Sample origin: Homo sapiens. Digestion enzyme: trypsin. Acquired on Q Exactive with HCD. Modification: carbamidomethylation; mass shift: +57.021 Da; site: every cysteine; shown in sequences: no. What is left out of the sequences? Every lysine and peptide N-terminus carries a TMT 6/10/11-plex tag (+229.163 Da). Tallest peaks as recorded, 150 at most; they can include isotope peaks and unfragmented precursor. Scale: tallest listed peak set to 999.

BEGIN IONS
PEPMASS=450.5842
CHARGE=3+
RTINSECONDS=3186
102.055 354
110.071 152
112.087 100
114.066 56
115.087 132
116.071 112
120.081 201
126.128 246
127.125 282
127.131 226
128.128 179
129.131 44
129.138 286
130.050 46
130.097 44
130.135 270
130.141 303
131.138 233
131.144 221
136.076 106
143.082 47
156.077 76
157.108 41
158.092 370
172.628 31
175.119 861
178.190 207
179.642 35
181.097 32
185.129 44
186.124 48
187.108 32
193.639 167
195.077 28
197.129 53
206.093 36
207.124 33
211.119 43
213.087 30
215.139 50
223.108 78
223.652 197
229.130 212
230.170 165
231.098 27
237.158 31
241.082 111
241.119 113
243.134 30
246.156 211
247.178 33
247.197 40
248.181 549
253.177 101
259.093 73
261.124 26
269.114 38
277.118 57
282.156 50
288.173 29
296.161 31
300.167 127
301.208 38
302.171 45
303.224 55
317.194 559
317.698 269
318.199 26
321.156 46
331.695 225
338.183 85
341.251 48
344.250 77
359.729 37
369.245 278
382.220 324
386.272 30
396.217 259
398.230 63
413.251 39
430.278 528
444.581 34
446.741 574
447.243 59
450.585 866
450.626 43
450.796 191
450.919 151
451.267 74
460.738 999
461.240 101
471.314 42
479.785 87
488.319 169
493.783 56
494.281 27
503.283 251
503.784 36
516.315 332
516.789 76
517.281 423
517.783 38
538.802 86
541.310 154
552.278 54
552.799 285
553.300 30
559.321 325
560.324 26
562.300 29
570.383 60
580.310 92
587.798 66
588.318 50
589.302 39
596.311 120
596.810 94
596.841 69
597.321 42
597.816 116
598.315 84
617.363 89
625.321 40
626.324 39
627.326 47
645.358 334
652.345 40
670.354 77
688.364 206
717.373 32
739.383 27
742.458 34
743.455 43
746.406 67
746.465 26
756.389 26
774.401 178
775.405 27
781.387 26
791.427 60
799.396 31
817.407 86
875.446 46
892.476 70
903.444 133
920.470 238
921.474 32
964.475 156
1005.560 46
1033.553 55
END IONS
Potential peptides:
  RFEEELAAR (0.99)
Calculated monoisotopic mass: 1348.7302 Da
Bond coverage: 8 of 8
Protein: Nucleobindin-1 (NUCB1, Q02818)
Residues: 349-357
Species: Homo sapiens
Precursor neutral mass: 1348.731 Da
Assignments: 102.055 is E immonium, 112.087 is R-NH3 immonium, 115.087 is int AA-CO, 120.081 is F immonium, 126.128 is reporter, 127.125 is reporter, 127.131 is reporter, 128.128 is reporter, 129.131 is reporter, 129.138 is reporter, 130.135 is reporter, 130.141 is reporter, 131.138 is reporter, 131.144 is reporter, 143.082 is int AA, 157.108 is y(1)-H2O, 158.092 is y(1)-NH3, 175.119 is y(1), 185.129 is int LA, 193.639 is b(1)^2, 215.139 is int EL-CO, 229.130 is y(2)-NH3, 230.170 is whole tag, 231.098 is int EE-CO, 241.082 is int EE-H2O, 243.134 is int EL, 246.156 is y(2), 259.093 is int EE, 277.118 is int FE, 300.167 is y(3)-NH3, 317.194 is y(3), 318.199 is y(3) M+1, 331.695 is b(3)^2, 386.272 is b(1), 396.217 is b(4)^2, 413.251 is y(4)-NH3, 430.278 is y(4), 444.581 is precursor-H2O^3, 450.585 is precursor^3, 450.919 is precursor^3 M+1, 460.738 is b(5)^2, 461.240 is b(5)^2 M+1, 516.315 is b(2)-NH3, 517.281 is b(6)^2, 517.783 is b(6)^2 M+1, 541.310 is y(5)-H2O, 552.799 is b(7)^2, 553.300 is b(7)^2 M+1, 559.321 is y(5), 560.324 is y(5) M+1, 588.318 is b(8)^2, 645.358 is b(3)-NH3, 670.354 is y(6)-H2O, 688.364 is y(6), 774.401 is b(4)-NH3, 775.405 is b(4)-NH3 M+1, 791.427 is b(4), 799.396 is y(7)-H2O, 817.407 is y(7), 892.476 is a(5), 903.444 is b(5)-NH3, 920.470 is b(5), 921.474 is b(5) M+1, 964.475 is y(8), 1005.560 is a(6), 1033.553 is b(6)